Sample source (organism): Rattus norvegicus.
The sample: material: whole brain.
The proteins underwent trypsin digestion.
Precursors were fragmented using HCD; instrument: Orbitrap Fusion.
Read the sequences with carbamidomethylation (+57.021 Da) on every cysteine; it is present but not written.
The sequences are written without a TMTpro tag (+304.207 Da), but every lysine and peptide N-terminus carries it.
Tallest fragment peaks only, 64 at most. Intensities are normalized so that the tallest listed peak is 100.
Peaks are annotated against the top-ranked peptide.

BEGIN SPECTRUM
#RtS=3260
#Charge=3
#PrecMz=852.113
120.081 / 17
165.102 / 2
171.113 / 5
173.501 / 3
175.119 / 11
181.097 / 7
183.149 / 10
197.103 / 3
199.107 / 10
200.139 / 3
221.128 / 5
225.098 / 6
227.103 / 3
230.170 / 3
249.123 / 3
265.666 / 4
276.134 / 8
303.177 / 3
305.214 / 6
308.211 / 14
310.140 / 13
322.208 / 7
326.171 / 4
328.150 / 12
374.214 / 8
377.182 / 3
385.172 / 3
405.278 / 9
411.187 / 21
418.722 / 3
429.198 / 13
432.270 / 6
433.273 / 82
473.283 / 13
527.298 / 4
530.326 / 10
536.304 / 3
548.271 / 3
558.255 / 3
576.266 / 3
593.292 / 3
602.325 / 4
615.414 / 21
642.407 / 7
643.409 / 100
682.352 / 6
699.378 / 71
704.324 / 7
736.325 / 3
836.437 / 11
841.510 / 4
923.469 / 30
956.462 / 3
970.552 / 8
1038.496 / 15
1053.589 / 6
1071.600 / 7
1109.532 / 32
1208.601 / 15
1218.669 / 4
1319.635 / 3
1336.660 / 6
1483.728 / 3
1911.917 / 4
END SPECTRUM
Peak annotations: 120.081 is imm F; 171.113 is internal VA; 175.119 is y1; 181.097 is internal PT-H2O; 197.103 is internal SH-CO; 199.107 is internal PT; 221.128 is internal TF-CO; 225.098 is internal SH; 227.103 is internal PE; 249.123 is internal TF; 276.134 is internal FQ; 303.177 is y2; 305.214 is whole tag; 310.140 is internal PTE-H2O; 326.171 is internal PEV; 328.150 is internal PTE; 374.214 is y3; 377.182 is internal TFQ; 405.278 is a1; 418.722 is y7^2; 429.198 is internal PTET; 433.273 is b1; 473.283 is y4; 530.326 is b2; 576.266 is internal PTETF; 602.325 is y5; 615.414 is a3; 643.409 is b3; 682.352 is y6-NH3; 699.378 is y6; 704.324 is internal PTETFQ; 836.437 is y7; 841.510 is b5; 923.469 is y8; 956.462 is y17^2; 970.552 is b6; 1038.496 is y9; 1053.589 is b7-H2O; 1071.600 is b7; 1109.532 is y10; 1208.601 is y11; 1218.669 is b8; 1319.635 is y12-NH3; 1336.660 is y12; 1483.728 is y13; 1911.917 is y17
Interpretation: QPIPTETFQVADSHPEVAQR
Confidence: 99%
Runners-up: none
Modified residues: only the fixed ones
Theoretical neutral mass: 2553.3148 Da
Matched intensity: 86%
Backbone bonds with an ion: 18 of 19
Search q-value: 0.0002
Source protein: Semaphorin-7A (Sema7a, A6J4Y5)
Residues: 369-388
Taxon: Rattus norvegicus
Observed mass: 2553.317 Da
Residues whose order the peaks leave open: P4-T5